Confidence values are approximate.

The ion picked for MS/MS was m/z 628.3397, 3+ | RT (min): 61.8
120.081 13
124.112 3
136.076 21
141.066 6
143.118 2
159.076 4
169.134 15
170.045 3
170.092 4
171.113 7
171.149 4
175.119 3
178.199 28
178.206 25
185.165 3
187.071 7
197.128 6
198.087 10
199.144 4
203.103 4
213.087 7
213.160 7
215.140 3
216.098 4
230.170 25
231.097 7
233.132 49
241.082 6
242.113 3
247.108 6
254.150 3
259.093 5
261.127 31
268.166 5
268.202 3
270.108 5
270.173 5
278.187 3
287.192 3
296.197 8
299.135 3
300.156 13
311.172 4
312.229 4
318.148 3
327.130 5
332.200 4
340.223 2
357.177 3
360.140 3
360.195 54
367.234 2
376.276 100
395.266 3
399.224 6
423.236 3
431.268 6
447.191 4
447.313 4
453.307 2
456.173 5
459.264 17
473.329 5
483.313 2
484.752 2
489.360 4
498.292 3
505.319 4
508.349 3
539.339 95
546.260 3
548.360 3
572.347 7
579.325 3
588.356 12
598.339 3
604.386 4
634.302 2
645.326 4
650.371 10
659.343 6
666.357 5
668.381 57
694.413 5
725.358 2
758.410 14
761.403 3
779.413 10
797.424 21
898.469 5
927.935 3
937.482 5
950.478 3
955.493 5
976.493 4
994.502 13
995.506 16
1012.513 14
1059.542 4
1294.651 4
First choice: M(ox)IVVLGEIGGTEEYK(tmt), secure
PTMs: oxidation on M1 and a TMT 6/10/11-plex tag on K15
Elemental formula: C81[13C]4H140N17[15N]O27S
Precursor mass error: +0.6 ppm
Intensity explained: 74%
Cleavages seen: 13 of 14
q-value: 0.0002
Peaks accounted for: 376.276 (y(1)), 539.339 (y(2)), 668.381 (y(3)), 360.195 (b(3)), 233.132 (a(2)), 261.127 (b(2)), 230.170 (tag ion), 136.076 (immonium Y), 797.424 (y(4)), 459.264 (b(4)), 995.506 (y(7)-18 M+1), 1012.513 (y(7)), 758.410 (b(7)), 994.502 (y(7)-18), 300.156 (internal LGE), 779.413 (y(4)-18), 198.087 (internal GGT-18), 650.371 (y(3)-18), 296.197 (b(3)-64), 231.097 (internal TE), 187.071 (internal GE), 213.160 (internal IV), 213.087 (internal TE-18), 572.347 (b(5)), 171.113 (internal LG), 141.066 (internal GT-18), 399.224 (internal VLGE), 431.268 (a(4)), 241.082 (internal EE-18), 197.128 (b(2)-64), 937.482 (y(6)-18), 955.493 (y(6)), 259.093 (internal EE), 694.413 (b(7)-64), 898.469 (y(5)), 270.173 (y(2)^2), 332.200 (a(3)), 203.103 (internal TE-28), 216.098 (internal GGT), 199.144 (internal VV), 171.149 (internal VV-28), 312.229 (internal IVV), 159.076 (internal GT), 185.165 (internal IV-28), 395.266 (b(4)-64), 508.349 (b(5)-64), 579.325 (y(14)^3), 360.140 (internal TEE), 357.177 (internal GEIG), 143.118 (internal LG-28)

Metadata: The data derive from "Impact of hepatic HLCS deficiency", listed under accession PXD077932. Species of origin: Mus musculus. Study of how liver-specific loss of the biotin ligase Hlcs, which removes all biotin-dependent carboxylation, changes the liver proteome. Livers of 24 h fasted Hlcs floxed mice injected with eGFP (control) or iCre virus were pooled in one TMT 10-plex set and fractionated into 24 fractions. Experimental condition: run type: fraction series; material: liver; genotype: Hlcs floxed; time: 24 h fasted; tmt mix: eGFP-injected control and iCre-injected Hlcs liver knockout; fraction: 18. The protease used was trypsin. Instrument: Orbitrap Fusion Lumos (fragmentation by HCD).